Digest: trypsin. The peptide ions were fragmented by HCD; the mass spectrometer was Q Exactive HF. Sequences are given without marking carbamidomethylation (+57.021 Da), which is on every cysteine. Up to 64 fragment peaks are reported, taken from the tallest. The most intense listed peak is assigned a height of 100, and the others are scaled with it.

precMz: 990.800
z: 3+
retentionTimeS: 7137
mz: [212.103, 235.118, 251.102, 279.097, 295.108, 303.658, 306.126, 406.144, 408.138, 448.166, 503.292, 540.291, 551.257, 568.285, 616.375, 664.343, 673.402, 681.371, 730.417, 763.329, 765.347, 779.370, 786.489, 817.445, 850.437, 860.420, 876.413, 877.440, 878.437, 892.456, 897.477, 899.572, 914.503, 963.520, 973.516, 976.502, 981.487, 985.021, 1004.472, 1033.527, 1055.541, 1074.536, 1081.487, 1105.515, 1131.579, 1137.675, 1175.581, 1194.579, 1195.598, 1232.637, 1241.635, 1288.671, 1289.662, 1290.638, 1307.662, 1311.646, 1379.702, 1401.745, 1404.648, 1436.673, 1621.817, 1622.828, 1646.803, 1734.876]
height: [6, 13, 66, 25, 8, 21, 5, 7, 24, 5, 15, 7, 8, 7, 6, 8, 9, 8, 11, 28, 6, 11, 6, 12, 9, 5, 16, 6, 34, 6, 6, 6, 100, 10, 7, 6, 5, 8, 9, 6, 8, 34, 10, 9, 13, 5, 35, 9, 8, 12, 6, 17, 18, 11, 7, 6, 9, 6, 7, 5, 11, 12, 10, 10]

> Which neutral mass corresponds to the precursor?
The neutral mass is 2969.378 Da, from (m/z − 1.00728) × 3.

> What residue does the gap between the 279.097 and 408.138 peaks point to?
The difference is 129.041, which corresponds to glutamate (E), residue mass 129.043.

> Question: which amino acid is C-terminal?
Arginine (R).

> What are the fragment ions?
mz,ion
212.103,int(NP)
235.118,int(PH)
251.102,a2
279.097,b2
295.108,int(FM[Oxidation])
408.138,b3
448.166,int(M[Oxidation]WN)
503.292,y5
568.285,int(PHLGY)
616.375,y6
681.371,int(PHLGYI)
730.417,y7
817.445,y8
897.477,y9-NH3
914.503,y9
976.502,y18-NH3 2+
985.021,y18 2+
1033.527,y19-NH3 2+
1074.536,y10
1175.581,y11
1288.671,y12
1401.745,y13
1621.817,y15
1622.828,y15 iso1

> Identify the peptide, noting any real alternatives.
- DYEFM[Oxidation]WNPHLGYILTCPSNLGTGLR - 99%

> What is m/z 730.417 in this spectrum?
The peak at m/z 730.417 is the ion y7, which here means the last 7 residues (NLGTGLR), charge 1+.

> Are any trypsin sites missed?
No site was missed.

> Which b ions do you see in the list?
b2 and b3.

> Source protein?
Creatine kinase B-type (CKB, P12277, Homo sapiens), residues 268 to 292.